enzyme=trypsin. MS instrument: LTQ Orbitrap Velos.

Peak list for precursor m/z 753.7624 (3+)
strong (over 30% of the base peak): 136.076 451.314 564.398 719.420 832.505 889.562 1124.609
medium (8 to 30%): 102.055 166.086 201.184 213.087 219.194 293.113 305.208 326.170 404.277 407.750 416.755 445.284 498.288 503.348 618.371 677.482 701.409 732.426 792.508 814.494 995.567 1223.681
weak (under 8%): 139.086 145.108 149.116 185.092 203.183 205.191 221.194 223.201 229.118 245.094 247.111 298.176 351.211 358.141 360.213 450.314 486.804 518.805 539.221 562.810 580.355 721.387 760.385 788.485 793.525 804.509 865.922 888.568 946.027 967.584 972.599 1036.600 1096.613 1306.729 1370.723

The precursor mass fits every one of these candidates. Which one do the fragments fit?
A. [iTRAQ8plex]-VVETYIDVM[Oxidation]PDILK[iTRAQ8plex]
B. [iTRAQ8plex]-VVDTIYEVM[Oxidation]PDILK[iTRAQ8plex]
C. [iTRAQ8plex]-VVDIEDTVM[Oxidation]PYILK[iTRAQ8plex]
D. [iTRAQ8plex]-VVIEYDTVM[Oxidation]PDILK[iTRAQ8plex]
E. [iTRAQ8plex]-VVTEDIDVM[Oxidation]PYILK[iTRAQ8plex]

Option B, [iTRAQ8plex]-VVDTIYEVM[Oxidation]PDILK[iTRAQ8plex]. Matched fragment ions of the b and y series: 13 for A, 17 for B, 6 for C, 13 for D and 5 for E.

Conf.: 0.99
Identified fragments: imm. E (102.055); imm. Y (136.076); int PD-CO (185.092); int PD (213.087); int EV (229.118); int M[Oxidation]P (245.094); int VM[Oxidation] (247.111); int YE (293.113); int PDI (326.170); b1 (404.277); y5(2+) (445.284); y1 (451.314); y6-CH4SO(2+) (486.804); b2 (503.348); y6(2+) (518.805); y2 (564.398); b3 (618.371); y3 (677.482); b4-H2O (701.409); b4 (719.420); p-CH4SO(3+) (732.426); y4 (792.508); a5 (804.509); b5-H2O (814.494); b5 (832.505); y5 (889.562); y6-CH4SO (972.599); b6 (995.567); y6 (1036.600); a7 (1096.613); b7 (1124.609); b8 (1223.681); b9 (1370.723)